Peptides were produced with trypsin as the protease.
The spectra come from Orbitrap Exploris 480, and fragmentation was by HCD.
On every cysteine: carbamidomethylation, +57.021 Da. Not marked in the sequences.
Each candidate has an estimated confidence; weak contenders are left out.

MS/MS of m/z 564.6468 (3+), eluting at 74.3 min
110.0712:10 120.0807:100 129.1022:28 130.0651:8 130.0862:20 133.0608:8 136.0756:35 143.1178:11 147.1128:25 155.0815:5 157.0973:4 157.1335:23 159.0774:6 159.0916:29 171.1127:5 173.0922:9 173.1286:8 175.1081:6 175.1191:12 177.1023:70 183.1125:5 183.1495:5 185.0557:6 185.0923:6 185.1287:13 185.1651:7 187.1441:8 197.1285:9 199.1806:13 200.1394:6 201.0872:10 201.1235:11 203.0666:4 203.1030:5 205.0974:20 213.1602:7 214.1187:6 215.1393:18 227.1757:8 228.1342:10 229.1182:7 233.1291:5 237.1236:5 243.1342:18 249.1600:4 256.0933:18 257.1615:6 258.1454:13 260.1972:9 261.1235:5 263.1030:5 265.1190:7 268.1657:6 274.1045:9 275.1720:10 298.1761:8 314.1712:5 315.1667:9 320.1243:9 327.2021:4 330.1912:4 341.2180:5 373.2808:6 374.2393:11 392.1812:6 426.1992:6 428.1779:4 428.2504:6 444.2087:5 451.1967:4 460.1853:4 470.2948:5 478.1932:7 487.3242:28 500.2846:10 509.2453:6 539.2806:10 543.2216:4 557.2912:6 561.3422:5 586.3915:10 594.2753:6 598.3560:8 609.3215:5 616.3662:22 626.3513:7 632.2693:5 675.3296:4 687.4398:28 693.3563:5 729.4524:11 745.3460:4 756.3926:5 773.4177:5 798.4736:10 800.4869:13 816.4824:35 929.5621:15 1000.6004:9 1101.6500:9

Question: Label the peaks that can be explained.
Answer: 147.1128 (y1) | 260.1972 (y2) | 373.2808 (y3) | 187.1441 (y3^2) | 487.3242 (y4) | 586.3915 (y5) | 687.4398 (y6) | 816.4824 (y7) | 929.5621 (y8) | 1000.6004 (y9) | 1101.6500 (y10) | 205.0974 (b2) | 320.1243 (b3) | 478.1932 (b5) | 129.1022 (y1-H2O) | 130.0862 (y1-NH3) | 470.2948 (y4-NH3) | 798.4736 (y7-H2O) | 460.1853 (b5-H2O) | 745.3460 (b8-H2O) | 177.1023 (a2) | 256.0933 (internal DSA-H2O) | 274.1045 (internal DSA) | 314.1712 (internal AIE) | 315.1667 (internal TVN) | 327.2021 (internal VNL) | 341.2180 (internal NLL) | 428.2504 (internal TVNL) | 444.2087 (internal ETVN) | 120.0807 (immonium F)

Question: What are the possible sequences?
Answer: GFDSAITAIETVNLLK
Confidence in the match: very strong

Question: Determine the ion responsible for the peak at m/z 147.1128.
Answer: mz=147.1128; ion=y1; description=the last residue (K), charge 1+

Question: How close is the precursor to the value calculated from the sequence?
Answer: The m/z calculates to 564.6453, so the error is +2.6 ppm.